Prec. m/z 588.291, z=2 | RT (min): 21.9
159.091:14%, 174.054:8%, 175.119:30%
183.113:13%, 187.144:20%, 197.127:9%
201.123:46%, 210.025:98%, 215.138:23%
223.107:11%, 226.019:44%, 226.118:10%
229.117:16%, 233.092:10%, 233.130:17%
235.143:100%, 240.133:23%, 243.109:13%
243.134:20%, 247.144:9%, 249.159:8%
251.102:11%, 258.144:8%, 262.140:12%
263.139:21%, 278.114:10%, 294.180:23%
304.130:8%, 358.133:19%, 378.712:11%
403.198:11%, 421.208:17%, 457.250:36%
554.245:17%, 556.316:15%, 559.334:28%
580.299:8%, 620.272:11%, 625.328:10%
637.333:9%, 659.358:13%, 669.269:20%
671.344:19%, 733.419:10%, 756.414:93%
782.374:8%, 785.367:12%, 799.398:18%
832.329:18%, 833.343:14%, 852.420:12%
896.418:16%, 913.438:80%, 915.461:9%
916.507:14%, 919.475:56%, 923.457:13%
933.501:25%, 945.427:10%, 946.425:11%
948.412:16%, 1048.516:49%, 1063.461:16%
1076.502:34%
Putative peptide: VYNQDVYFK [99%]
Modifications: none
Theoretical neutral mass: 1174.5659 Da
Matched intensity: 28%
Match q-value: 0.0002
Peaks accounted for: y2 (294.180), y3 (457.250), y4 (556.316), y5 (671.344), y6 (799.398), y7 (913.438), y8 (1076.502), b2 (263.139), b5 (620.272), y6-17 (782.374), y7-17 (896.418), a2 (235.143), int(NQD) (358.133)

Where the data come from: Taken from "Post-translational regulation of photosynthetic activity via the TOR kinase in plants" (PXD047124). The material is from Nicotiana benthamiana. Recorded for this sample: material: leaf; treatment: biotin labelling; time: 30 min; extract: streptavidin enrichment of biotinylated proteins. For digestion, trypsin was used. Acquisition: HCD on Q Exactive.